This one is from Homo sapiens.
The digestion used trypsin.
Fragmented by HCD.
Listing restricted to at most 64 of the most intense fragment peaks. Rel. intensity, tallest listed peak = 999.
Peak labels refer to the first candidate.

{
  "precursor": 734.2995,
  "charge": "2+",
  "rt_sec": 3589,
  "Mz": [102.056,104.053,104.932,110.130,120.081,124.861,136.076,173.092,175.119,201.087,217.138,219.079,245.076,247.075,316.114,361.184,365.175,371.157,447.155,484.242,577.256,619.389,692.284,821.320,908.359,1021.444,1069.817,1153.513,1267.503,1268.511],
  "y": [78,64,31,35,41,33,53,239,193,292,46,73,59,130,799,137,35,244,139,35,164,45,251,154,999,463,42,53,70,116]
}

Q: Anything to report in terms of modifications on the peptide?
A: No, there is none to report.

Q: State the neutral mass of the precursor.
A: 1466.584 Da; that is (m/z − 1.00728) times 2.

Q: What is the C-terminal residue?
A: That is arginine (R).

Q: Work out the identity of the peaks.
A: y1 +R = 175.119, y3 +AD = 361.184, y5 +TD = 577.256, y6 +D = 692.284, y7 +E = 821.320, y8 +S = 908.359, y9 +L = 1021.444, y11 +DM = 1267.503, b2 +AE = 201.087, b3 +D = 316.114, b4 +M = 447.155, a2 = 173.092, int. DM-CO = 219.079, int. ED = 245.076, int. DM = 247.075, E immonium = 102.056, M immonium = 104.053

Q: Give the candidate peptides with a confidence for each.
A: AEDMLSEDTDADR (0.99)

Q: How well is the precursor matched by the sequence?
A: Against the calculated m/z of 734.2988, the error is +0.9 ppm.